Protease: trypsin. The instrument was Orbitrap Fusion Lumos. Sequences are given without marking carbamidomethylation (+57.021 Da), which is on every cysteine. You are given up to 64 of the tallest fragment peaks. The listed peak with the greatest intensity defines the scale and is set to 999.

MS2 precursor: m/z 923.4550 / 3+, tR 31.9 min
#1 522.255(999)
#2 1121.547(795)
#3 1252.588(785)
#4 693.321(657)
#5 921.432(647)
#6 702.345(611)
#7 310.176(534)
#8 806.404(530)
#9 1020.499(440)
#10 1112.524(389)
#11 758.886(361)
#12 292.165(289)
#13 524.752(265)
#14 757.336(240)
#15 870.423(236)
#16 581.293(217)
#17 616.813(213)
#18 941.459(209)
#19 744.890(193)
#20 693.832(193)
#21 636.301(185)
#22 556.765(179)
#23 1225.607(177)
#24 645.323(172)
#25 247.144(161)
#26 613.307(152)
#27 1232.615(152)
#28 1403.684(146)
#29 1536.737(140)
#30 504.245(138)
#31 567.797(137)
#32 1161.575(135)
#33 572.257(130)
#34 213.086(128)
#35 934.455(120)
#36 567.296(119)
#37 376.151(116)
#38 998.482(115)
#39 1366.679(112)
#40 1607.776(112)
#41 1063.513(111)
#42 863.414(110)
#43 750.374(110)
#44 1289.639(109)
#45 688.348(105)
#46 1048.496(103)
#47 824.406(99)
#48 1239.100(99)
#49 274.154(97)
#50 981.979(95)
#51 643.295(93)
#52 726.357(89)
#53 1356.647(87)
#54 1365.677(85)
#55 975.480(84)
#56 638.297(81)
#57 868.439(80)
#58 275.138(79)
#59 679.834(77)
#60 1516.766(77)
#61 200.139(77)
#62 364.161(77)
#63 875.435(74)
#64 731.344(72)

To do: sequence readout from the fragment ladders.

With a charge of 3+, the precursor at m/z 923.4550 amounts to 2767.343 Da as a neutral molecule.

y ladder as read from the C-terminus, with water plus a proton (19.018) as the base:
y2 310.176: +291.158 = a gap that could be K + Y
y4 522.255: +212.079 = a gap that could be D + P
y5 636.301: +114.046 = N
y6 693.321: +57.020 = G
y7 806.404: +113.083 = L/I
y8 921.432: +115.028 = D
y9 1020.499: +99.067 = V
y10 1121.547: +101.048 = T
y11 1252.588: +131.041 = M
y12 1365.677: +113.089 = L/I
y14 1536.737: +171.060 = a gap that could be G + N
y15 1607.776: +71.039 = A
Interval from the last y ion to the full peptide (MH+): 1160.57 = an unassigned stretch

We read the b series from the N-terminus, starting from a proton (1.007):
b2 292.165: +291.158 = a gap that could be K + Y
b ion 726.357: +434.192 = an unassigned stretch
b ion 863.414: +137.057 = H
b ion 934.455: +71.041 = A
b ion 1048.496: +114.041 = N
b ion 1161.575: +113.079 = L/I
b ion 1232.615: +71.040 = A
b ion 1289.639: +57.024 = G
b ion 1403.684: +114.045 = N
b ion 1516.766: +113.082 = L/I

So far the sequence reads {291.158}{434.192}HANLAGNLMTVDLGN{212.079}{291.158}, with masses in place of the unread parts. L stands for leucine or isoleucine, which have the same mass.

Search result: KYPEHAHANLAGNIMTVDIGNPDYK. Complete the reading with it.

291.158 = KY (calculated 291.158)
434.192 = PEHA (calculated 434.191)
212.079 = PD (calculated 212.080)
291.158 = YK (calculated 291.158)
Total: 2767.339 Da calculated, 2767.343 Da from the precursor.

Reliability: near certain
Interpreted peaks: 310.18 = y2 +YK, 522.26 = y4 +PD, 636.30 = y5 +N, 693.32 = y6 +G, 806.40 = y7 +I, 921.43 = y8 +D, 1020.50 = y9 +V, 1121.55 = y10 +T, 1252.59 = y11 +M, 1365.68 = y12 +I, 1536.74 = y14 +GN, 1607.78 = y15 +A, 1239.10 = y23²⁺, 292.17 = b2 +KY, 726.36 = b6, 863.41 = b7 +H, 934.46 = b8 +A, 1048.50 = b9 +N, 524.75 = b9²⁺, 1161.58 = b10 +L, 581.29 = b10²⁺, 1232.62 = b11 +A, 616.81 = b11²⁺, 1289.64 = b12 +G, 645.32 = b12²⁺, 1403.68 = b13 +N, 702.35 = b13²⁺, 1516.77 = b14 +I, 758.89 = b14²⁺, 824.41 = b15²⁺ +M, 981.98 = b18²⁺ +TVD, 504.25 = y4-H2O, 274.15 = b2-H2O, 275.14 = b2-NH3, 638.30 = b5-NH3, 693.83 = b13-NH3²⁺, 750.37 = b14-NH3²⁺, 213.09 = int PD, 364.16 = int PEH, 376.15 = int PDY, 572.26 = int PEHAH, 643.30 = int PEHAHA, 1366.68 = y12 isotope